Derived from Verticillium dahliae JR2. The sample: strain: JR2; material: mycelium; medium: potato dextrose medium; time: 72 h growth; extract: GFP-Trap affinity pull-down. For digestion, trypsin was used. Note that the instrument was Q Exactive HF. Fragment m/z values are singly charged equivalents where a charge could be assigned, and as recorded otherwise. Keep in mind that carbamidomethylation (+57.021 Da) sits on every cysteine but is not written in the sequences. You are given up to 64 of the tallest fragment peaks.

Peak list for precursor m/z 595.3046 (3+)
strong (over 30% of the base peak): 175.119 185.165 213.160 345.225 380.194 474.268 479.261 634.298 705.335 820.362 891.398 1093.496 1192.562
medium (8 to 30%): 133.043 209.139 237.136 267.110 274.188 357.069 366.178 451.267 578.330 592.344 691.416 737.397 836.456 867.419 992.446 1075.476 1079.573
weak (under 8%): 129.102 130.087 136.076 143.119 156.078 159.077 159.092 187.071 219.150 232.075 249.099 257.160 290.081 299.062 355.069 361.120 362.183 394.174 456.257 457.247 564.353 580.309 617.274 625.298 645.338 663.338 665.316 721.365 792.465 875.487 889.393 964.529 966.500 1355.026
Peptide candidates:
#1 IVLEHVTTADACEAVR (confidence 0.99)
Modifications: only the fixed ones; Chemical formula: C75H126N22O26S; Error: -0.8 ppm; Cleavages seen: 13 of 15; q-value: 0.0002; Organism: Verticillium dahliae; Residues the ladder does not order: I1-V2, L3-E4
Ion assignments:
- 175.119: y1
- 274.188: y2
- 345.225: y3
- 474.268: y4
- 634.298: y5
- 705.335: y6
- 820.362: y7
- 891.398: y8
- 992.446: y9
- 1093.496: y10
- 1192.562: y11
- 665.316: y12(2+)
- 213.160: b2
- 592.344: b5
- 691.416: b6
- 792.465: b7
- 1079.573: b10
- 257.160: y2-NH3
- 456.257: y4-H2O
- 617.274: y5-NH3
- 1075.476: y10-H2O
- 185.165: a2
- 564.353: a5
- 159.077: int(AD-CO)
- 187.071: int(AD)
- 209.139: int(HV-CO)
- 232.075: int(AC)
- 237.136: int(HV)
- 249.099: int(EH-H2O)
- 267.110: int(EH)
- 290.081: int(CE)
- 361.120: int(ACE)
- 362.183: int(LEH-H2O)
- 366.178: int(EHV)
- 380.194: int(LEH)
- 479.261: int(VLEH)
- 133.043: immonium C(cam)